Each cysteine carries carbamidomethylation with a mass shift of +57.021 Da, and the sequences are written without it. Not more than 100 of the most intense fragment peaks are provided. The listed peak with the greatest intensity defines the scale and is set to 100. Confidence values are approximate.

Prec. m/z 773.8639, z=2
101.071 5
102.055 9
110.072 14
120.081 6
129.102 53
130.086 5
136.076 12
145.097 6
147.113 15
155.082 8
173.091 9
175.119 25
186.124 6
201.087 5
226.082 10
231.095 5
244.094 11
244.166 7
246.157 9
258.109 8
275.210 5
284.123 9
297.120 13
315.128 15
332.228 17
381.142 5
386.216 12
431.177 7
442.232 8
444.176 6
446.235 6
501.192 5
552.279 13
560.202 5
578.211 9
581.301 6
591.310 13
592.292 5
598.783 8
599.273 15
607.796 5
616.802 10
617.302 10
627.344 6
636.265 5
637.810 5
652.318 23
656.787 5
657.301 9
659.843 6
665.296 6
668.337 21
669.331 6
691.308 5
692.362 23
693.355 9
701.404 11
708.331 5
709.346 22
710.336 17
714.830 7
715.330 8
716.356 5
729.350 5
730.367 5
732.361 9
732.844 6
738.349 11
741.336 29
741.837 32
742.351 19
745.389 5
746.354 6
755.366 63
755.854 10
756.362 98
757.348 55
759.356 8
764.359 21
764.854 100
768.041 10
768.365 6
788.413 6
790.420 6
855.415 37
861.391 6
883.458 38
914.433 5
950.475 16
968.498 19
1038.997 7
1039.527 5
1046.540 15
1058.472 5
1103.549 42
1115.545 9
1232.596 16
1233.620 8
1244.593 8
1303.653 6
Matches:
1. ENAEGYKSSSAFTR (prob. 99%)
Chemical formula: C65H99N19O25
Calculated monoisotopic mass: 1545.7059 Da
Matched intensity: 38%
Bonds covered: 10 of 13
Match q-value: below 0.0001
Measured neutral mass: 1545.713 Da
Order not shown by the fragments: S10-T13
Labelled peaks: 102.055 a1 | 120.081 Imm-F | 136.076 Imm-Y | 175.119 y1 | 226.082 b2-H2O | 244.094 b2 | 258.109 int AEG | 297.120 b3-H2O | 315.128 b3 | 442.232 y8++ | 444.176 b4 | 501.192 b5 | 552.279 y10++ | 581.301 y5 | 607.796 y11-H2O++ | 616.802 y11++ | 617.302 y11++ iso1 | 652.318 y12++ | 668.337 y6 | 709.346 y13++ | 738.349 y7-NH3 | 755.366 y7 | 764.854 p-H2O++ | 883.458 y8 | 1046.540 y9 | 1103.549 y10 | 1232.596 y11 | 1303.653 y12

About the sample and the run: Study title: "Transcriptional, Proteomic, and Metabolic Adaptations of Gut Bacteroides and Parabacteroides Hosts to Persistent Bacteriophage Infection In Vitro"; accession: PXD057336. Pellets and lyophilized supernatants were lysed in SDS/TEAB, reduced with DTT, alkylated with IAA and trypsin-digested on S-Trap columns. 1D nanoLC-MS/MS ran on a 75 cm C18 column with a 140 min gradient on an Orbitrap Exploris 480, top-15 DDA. Protein digestion was performed with trypsin. Instrument used: Orbitrap Exploris 480. Fragmentation used: HCD.